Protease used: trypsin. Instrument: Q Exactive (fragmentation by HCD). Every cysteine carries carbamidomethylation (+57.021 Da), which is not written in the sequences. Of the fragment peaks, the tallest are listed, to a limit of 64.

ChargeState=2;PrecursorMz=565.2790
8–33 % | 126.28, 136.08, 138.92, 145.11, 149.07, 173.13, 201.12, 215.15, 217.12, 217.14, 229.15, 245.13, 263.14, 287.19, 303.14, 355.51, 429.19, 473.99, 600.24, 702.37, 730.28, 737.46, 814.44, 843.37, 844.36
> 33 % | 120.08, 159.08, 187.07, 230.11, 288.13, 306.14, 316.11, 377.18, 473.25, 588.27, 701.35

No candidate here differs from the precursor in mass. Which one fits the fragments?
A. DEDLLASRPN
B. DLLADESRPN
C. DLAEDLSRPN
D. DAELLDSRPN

Answer: D
Matched b and y ions stand at 2 for A, 2 for B, 4 for C and 8 for D.

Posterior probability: 0.99
Fragment ions: a2 159.08, b2 187.07, y2 230.11, b3 316.11, b4 429.19, y4 473.25, y5 588.27, y6 701.35, y7 814.44